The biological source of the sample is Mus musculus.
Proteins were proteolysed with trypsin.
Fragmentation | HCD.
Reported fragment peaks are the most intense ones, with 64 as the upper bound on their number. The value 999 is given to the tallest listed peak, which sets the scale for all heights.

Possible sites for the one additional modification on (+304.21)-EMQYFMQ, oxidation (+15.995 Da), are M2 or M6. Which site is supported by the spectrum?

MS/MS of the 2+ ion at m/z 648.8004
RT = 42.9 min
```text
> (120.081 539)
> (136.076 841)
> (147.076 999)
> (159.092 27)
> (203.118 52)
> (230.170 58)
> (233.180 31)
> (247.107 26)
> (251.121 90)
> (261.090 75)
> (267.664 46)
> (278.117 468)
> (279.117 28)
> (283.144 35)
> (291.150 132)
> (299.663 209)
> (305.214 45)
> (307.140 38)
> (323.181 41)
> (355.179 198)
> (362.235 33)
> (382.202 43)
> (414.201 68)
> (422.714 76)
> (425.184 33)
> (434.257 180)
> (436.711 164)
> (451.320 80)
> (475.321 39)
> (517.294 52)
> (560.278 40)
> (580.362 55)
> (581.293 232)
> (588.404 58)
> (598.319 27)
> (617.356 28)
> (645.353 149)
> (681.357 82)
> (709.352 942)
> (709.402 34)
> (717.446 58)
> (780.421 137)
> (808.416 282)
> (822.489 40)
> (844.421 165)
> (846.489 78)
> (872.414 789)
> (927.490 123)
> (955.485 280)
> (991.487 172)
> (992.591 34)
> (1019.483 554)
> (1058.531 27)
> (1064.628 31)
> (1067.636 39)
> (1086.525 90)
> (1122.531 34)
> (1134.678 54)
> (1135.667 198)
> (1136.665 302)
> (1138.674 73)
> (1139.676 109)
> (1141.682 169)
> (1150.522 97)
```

The evidence from b3 at 709.352, b4 at 872.414 and b5 at 1019.483 fits M2 and not M6. The site is M2: (+304.21)-EM(+15.99)QYFMQ.

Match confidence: 99%
Ions assigned:
147.076	y1
709.352	b3
136.076	Y immonium
872.414	b4
1019.483	b5
120.081	F immonium
278.117	y2
808.416	b4-CH4SO
955.485	b5-CH4SO
581.293	b2
434.257	b1
991.487	a5
844.421	a4
645.353	b3-CH4SO
1150.522	b6
251.121	internal FM-CO
1086.525	b6-CH4SO
681.357	a3
261.090	y2-NH3
517.294	b2-CH4SO
305.214	cleaved tag
1122.531	a6
425.184	y3
279.117	internal FM